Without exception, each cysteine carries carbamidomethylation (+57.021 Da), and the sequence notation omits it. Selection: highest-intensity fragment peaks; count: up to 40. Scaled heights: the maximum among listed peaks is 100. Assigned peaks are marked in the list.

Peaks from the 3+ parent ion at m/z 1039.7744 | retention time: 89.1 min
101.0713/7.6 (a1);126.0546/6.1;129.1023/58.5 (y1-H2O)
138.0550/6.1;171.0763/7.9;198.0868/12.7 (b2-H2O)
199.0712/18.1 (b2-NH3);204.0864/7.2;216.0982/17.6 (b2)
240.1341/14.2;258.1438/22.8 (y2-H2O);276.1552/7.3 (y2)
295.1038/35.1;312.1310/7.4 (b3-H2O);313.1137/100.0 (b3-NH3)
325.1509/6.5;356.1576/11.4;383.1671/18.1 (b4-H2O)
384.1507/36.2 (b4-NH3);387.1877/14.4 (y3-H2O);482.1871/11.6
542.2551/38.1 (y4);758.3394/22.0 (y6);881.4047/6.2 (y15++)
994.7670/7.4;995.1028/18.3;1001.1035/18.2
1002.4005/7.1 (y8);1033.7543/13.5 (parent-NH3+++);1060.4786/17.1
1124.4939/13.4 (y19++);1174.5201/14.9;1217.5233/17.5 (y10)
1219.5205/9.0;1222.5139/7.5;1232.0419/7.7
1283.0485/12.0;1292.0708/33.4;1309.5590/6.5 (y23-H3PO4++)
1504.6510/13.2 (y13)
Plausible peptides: {"QSNASS[Phospho]DVEVEEKETSVSKEDTDHEEK via the M+1 peak": "60%", "QSNAS[Phospho]SDVEVEEKETSVSKEDTDHEEK via the M+1 peak": "30%"}
The site of the modification is ambiguous.
From protein: PC4 and SFRS1-interacting protein (PSIP1, O75475)
Residues: 101-127
Observed mass: 3116.301 Da (M+1 peak)

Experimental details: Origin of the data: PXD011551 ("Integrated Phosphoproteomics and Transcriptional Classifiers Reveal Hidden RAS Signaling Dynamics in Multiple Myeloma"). This sample is of Homo sapiens origin. Phosphoproteomics of human multiple myeloma cell lines to study RAS-related signaling. Here two lines, MM.1S and AMO-1, are profiled in three biological replicates each, label-free. Sample conditions: health: multiple myeloma; strain: AMO-1; extract: phosphopeptide enrichment (Fe3+-IMAC). The digestion used trypsin. These are HCD spectra acquired on Q Exactive Plus.